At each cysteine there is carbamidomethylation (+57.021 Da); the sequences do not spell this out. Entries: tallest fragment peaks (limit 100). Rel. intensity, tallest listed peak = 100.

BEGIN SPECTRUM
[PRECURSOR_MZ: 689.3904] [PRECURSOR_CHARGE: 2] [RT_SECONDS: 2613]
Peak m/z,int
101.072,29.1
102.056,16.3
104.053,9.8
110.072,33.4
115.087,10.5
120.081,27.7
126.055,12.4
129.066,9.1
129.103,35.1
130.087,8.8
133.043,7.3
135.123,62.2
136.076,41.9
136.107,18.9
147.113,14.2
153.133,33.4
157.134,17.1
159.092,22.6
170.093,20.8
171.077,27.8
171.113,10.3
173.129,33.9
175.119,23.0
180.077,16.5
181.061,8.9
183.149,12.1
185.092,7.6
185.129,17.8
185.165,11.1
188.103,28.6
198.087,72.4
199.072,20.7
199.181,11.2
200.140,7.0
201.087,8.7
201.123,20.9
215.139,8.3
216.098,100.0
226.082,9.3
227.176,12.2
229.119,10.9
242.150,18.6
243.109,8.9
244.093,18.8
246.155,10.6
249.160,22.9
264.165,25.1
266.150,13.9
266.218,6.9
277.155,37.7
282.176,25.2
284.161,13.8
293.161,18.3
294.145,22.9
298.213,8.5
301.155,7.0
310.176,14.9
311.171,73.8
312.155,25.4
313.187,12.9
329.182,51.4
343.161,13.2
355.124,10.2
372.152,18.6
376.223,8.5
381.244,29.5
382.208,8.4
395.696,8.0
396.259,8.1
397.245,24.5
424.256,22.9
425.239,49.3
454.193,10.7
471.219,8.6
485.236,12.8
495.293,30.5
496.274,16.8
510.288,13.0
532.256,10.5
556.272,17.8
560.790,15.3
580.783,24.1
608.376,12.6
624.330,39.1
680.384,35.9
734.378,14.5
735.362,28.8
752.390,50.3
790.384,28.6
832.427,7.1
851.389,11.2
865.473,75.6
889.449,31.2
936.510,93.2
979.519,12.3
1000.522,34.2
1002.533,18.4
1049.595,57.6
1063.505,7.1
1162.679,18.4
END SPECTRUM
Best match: QSILAIQNEVEK[Label:13C(6)]
Reliability: 99%
Could also be: -
Modifications: a heavy SILAC label on K12; Formula: C53[13C]6H102N16O21; Monoisotopic mass: 1376.7607 Da; Backbone bonds with an ion: 10 of 11; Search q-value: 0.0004; Protein: Alpha-actinin-2 (Actn2, Q9JI91); Neutral mass: 1376.766 Da; Residues the ladder does not order: Q1-S2
Identified fragments:
- a1, 101.07
- E immonium, 102.06
- y1-H2O, 135.12
- y1-NH3, 136.11
- y1, 153.13
- int(LA-CO), 157.13
- int(SI-CO), 173.13
- int(LA), 185.13
- a2, 188.10
- b2-H2O, 198.09
- b2-NH3, 199.07
- int(IL-CO), 199.18
- int(SI), 201.12
- b2, 216.10
- int(NE-H2O), 226.08
- int(IL), 227.18
- int(EV), 229.12
- int(IQ), 242.15
- int(QN), 243.11
- int(NE), 244.09
- y2-H2O, 264.17
- y2, 282.18
- int(ILA), 298.21
- b3-H2O, 311.17
- b3-NH3, 312.16
- int(AIQ), 313.19
- b3, 329.18
- int(NEV), 343.16
- int(QNE), 372.15
- y3, 381.24
- b4-H2O, 424.26
- b4-NH3, 425.24
- int(QNEV), 471.22
- int(IQNE), 485.24
- b5-H2O, 495.29
- b5-NH3, 496.27
- y4, 510.29
- b6-H2O, 608.38
- y5, 624.33
- p-H2O++, 680.38
- y6-H2O, 734.38
- y6-NH3, 735.36
- y6, 752.39
- y7, 865.47
- y8, 936.51
- b9-H2O, 979.52
- y9, 1049.60
- y10, 1162.68

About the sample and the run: The sample was sourced from Mus musculus. Experimental condition: treatment: pulsed SILAC heavy lysine diet. Proteins were digested with trypsin. Fragmentation was done with HCD.